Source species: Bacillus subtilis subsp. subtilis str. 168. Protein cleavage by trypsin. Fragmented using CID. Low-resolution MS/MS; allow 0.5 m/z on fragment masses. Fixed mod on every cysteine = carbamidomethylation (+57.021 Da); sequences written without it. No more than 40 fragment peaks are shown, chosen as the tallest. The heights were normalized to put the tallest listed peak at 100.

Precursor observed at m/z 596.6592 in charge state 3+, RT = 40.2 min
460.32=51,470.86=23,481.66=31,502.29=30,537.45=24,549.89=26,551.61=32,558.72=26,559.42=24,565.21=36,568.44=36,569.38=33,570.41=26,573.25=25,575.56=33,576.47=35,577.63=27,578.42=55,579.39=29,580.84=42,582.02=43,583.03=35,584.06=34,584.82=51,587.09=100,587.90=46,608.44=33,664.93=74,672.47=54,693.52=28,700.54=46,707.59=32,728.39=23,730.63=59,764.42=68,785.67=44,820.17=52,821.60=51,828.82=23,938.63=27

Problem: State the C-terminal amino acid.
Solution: Residue: lysine (K).

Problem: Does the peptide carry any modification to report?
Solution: No, nothing to report.

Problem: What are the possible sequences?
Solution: ARFIAILGEDELAQNK
Estimated probability: 0.99

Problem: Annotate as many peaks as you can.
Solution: 460.32 [y4], 502.29 [y9 2+], 549.89 [y10-H2O 2+], 558.72 [y10 2+], 559.42 [b5], 573.25 [y5 or y15 3+], 608.44 [b11 2+], 664.93 [b12 2+], 672.47 [b6], 700.54 [b13 2+], 707.59 [y13 2+], 764.42 [b14 2+], 785.67 [b7], 821.60 [b15 2+]